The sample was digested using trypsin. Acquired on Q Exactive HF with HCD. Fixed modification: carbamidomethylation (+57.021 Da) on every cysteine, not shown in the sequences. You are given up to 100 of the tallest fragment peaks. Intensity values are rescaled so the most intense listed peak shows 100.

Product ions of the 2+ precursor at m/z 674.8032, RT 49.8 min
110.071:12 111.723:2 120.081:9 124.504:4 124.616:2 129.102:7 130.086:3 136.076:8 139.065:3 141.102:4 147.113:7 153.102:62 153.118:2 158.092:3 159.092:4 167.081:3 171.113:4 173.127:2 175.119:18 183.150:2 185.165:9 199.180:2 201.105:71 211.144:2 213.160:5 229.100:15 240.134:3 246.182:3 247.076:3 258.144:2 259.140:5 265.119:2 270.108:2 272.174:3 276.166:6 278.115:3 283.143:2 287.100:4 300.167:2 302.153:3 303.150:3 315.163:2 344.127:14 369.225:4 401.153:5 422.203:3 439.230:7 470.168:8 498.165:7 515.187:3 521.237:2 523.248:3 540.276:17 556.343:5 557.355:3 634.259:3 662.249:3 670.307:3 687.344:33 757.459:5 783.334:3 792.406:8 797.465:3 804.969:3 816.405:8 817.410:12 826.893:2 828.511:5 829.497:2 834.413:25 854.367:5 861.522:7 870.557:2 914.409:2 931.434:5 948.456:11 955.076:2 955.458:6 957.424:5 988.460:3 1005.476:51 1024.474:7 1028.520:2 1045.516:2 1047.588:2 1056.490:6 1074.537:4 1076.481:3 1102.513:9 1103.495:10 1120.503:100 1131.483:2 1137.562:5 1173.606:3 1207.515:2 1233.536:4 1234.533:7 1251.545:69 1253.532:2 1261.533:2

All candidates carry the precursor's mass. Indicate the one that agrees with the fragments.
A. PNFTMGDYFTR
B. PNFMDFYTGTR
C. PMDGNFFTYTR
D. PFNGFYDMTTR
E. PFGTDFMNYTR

C
Matches (b and y ions) = 3 for A, 3 for B, 14 for C, 3 for D and 5 for E.

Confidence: very strong, 99%
Interpreted peaks:
120.081 → immonium F
136.076 → immonium Y
158.092 → y1-NH3
175.119 → y1
201.105 → a2
229.100 → b2
247.076 → int. MD
259.140 → y2-NH3
265.119 → int. TY
276.166 → y2
287.100 → int. DGN
344.127 → b3
401.153 → b4
422.203 → y3-NH3
439.230 → y3
498.165 → b5-NH3
515.187 → b5
523.248 → y4-NH3
540.276 → y4
687.344 → y5
816.405 → y6-H2O
834.413 → y6
931.434 → y7-NH3
948.456 → y7
988.460 → y8-NH3
1005.476 → y8
1120.503 → y9
1233.536 → y10-H2O
1251.545 → y10